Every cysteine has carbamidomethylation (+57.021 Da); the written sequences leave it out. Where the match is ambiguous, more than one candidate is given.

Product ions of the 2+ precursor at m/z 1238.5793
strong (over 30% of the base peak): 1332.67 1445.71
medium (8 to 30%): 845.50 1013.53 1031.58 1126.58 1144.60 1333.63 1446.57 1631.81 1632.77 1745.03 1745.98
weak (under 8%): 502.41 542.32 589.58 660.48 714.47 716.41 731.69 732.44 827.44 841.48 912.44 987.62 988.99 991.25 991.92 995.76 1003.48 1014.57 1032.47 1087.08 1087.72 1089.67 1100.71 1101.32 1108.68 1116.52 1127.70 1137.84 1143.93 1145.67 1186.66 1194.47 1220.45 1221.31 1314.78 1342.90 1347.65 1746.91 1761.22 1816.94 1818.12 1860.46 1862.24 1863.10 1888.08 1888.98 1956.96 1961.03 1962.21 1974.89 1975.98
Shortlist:
1) AMTPDSEIWLPDEFLAASPEEK	almost certain
Calculated monoisotopic mass: 2475.1516 Da
Precursor error: -3.0 ppm
Bonds covered: 10 of 21
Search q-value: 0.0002
Protein match: Uncharacterized protein (MXAN_0339, Q1DFG0)
Residues: 152-173
Observed mass: 2475.144 Da
Order taken from the database: A1-M2, P4-D5, S6-E7, P11-A16, P19-K22
Interpreted peaks:
m/z 502.41: y(4)
m/z 589.58: y(5)
m/z 660.48: y(6)
m/z 1332.67: y(12)
m/z 1445.71: y(13)
m/z 1631.81: y(14)
m/z 1745.03: y(15)
m/z 1961.03: y(17)
m/z 1087.08: y(19) 2+
m/z 1137.84: y(20) 2+
m/z 732.44: b(7)
m/z 845.50: b(8)
m/z 1031.58: b(9)
m/z 1144.60: b(10)
m/z 1816.94: b(16)
m/z 1888.08: b(17)
m/z 1974.89: b(18)
m/z 1314.78: y(12)-H2O
m/z 1013.53: b(9)-H2O
m/z 1126.58: b(10)-H2O
m/z 1956.96: b(18)-H2O
m/z 1003.48: a(9)
m/z 1116.52: a(10)
m/z 1014.57: b(9)-H2O M+1
m/z 1032.47: b(9) M+1
m/z 1127.70: b(10)-H2O M+1
m/z 1145.67: b(10) M+1
m/z 1333.63: y(12) M+1
m/z 1446.57: y(13) M+1
m/z 1818.12: b(16) M+1
m/z 1888.98: b(17) M+1
m/z 1962.21: y(17) M+1
m/z 1975.98: b(18) M+1

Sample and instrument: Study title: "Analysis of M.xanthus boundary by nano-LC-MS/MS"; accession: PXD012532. Sample origin: Myxococcus xanthus DK 1622. Experimental condition: strain: DK1622; material: colony cells from interaction zone; medium: CTT agar (1.5%); pairing: wild type with wild type (non-boundary); genotype: wild type. Enzyme: trypsin. Spectra were recorded on LTQ Orbitrap Velos using CID fragmentation. The fragment scans are low resolution (about ±0.5 m/z).